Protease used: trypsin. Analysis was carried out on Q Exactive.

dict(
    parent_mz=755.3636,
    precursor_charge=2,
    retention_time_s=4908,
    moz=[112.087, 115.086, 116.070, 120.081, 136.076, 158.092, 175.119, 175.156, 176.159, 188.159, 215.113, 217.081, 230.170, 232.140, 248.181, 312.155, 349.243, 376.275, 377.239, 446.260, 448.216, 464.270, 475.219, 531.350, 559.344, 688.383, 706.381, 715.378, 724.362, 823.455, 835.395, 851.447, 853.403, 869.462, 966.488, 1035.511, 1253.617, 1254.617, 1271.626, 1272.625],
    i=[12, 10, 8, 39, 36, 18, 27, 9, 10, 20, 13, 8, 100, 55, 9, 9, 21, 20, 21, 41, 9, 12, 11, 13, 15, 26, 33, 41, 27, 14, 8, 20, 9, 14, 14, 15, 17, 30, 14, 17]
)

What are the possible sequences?
(tmt)-FS(ph)IEYLSEGR, high, 99%

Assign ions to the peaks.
{"whole tag": 230.170, "y2": 232.140, "b2-H3PO4": 446.260, "imm. F": 120.081, "imm. Y": 136.076, "y6": 724.362, "y1": 175.119, "b4-H3PO4": 688.383, "b1": 377.239, "a1": 349.243, "b5-H3PO4": 851.447, "y1-NH3": 158.092, "b3-H3PO4": 559.344, "y9-H3PO4": 1035.511, "y8": 966.488, "y2-NH3": 215.113, "imm. R-NH3": 112.087, "y4": 448.216, "y7": 853.403, "y7-H2O": 835.395, "int SE": 217.081}

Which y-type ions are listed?
y1, y2, y4, y6, y7 and y8.

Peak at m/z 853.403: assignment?
The annotation at m/z 853.403 is y7, which stands for the last 7 residues (EYLSEGR), charge 1+.

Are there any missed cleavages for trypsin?
There are none.

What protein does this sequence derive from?
GAS2-like protein 3 (GAS2L3, Q86XJ1), residues 232 to 241.